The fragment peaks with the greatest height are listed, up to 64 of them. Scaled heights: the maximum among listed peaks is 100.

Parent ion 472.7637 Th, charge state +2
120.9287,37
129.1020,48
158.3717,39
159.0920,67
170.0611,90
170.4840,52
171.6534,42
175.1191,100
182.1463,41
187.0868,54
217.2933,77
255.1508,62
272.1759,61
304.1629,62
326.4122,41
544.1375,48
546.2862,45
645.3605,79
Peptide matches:
* WLVLEER	99%
Modifications: none; Molecular formula: C44H69N11O12; Monoisotopic mass: 943.5127 Da; Error: +0.1 ppm; Intensity explained: 40%; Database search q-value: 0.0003; Protein: Protease II (Oligopeptidase B) (ptrB, B4EY63); Residues: 324-330; Residues whose order the peaks leave open: W1-L2, L4-E5
Assignments:
mz,ion
159.0920,immonium W
175.1191,y1
272.1759,a2
304.1629,y2
546.2862,y4
645.3605,y5

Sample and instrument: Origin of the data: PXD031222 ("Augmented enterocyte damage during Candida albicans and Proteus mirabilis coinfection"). The study covers Candida albicans and Proteus mirabilis HI4320. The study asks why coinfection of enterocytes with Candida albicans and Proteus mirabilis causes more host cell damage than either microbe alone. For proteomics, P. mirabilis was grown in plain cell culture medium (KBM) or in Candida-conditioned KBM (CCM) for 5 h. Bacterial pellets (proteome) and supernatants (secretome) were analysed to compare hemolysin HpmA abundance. Proteolysis: trypsin. The experiment used Q Exactive HF as its mass spectrometer.